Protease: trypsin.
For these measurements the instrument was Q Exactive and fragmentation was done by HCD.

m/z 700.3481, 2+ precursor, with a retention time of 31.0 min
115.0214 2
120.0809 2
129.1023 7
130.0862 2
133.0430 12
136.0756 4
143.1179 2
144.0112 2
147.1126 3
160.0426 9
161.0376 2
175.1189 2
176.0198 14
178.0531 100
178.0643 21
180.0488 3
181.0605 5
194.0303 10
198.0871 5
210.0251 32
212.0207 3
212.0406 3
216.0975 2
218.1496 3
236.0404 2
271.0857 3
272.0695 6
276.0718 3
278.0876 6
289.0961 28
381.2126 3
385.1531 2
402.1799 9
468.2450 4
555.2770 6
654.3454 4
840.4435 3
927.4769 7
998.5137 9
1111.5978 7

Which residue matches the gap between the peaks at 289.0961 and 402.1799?
The step is 113.0838; leucine or isoleucine (L/I) has residue mass 113.0841 and matches it.

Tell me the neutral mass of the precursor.
Neutral mass: 1398.682 Da; formula: (m/z − 1.00728) × 2.

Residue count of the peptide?
Length: 13 residues.

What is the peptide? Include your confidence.
C(cam)QLASSVVSSYAK - secure

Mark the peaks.
mz,ion
147.1126,y1
218.1496,y2
381.2126,y3
468.2450,y4
555.2770,y5
654.3454,y6
840.4435,y8
927.4769,y9
998.5137,y10
1111.5978,y11
289.0961,b2
402.1799,b3
129.1023,y1-H2O
130.0862,y1-NH3
271.0857,b2-H2O
272.0695,b2-NH3
385.1531,b3-NH3
133.0430,a1
136.0756,Y immonium

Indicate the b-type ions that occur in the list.
b2 and b3.